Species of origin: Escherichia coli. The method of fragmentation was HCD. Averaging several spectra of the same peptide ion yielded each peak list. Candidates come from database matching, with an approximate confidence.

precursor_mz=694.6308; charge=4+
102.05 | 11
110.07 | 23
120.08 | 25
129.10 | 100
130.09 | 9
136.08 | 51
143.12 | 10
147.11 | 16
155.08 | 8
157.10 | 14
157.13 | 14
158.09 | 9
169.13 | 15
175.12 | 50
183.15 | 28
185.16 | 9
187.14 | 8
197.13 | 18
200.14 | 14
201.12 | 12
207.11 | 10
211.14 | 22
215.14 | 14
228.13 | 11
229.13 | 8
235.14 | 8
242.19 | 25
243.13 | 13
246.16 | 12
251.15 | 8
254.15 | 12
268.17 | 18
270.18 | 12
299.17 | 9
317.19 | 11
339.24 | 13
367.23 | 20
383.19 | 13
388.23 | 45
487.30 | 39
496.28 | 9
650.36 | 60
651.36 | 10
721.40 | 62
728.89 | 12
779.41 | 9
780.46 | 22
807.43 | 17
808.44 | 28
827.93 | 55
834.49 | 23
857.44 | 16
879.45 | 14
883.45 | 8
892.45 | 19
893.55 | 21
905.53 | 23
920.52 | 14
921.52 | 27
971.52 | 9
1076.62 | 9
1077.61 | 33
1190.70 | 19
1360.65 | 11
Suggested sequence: GVLKPGVELVEPTSGNTGIALAYVAAAR, carrying a sodium ion in place of a proton (+21.982 Da) at an undetermined site
Est. probability: 0.99
Protein match: Cysteine synthase A (cysK, P0ABK5) | Location: 57-84 | Taxon: Escherichia coli
Interpreted peaks: imm. E 102.05, a2 129.10, imm. Y 136.08, int(PG) 155.08, b2 157.10, y1-NH3 158.09, y1 175.12, int(EL-CO) 215.14, y2-NH3 229.13, a3 242.19, int(EL) 243.13, y2 246.16, int(PGV) 254.15, b6-NH3++ 268.17, b3 270.18, y3 317.19, int(LKP) 339.24, int(PGVE) 383.19, y4 388.23, y5 487.30, int(PGVEL) 496.28, y6 650.36, y6 isotope 651.36, y7 721.40, b8 780.46, y8 834.49, b18++ 879.45, y18-H2O++ 883.45, y18++ 892.45, b9 893.55, y9 905.53, b20++ 971.52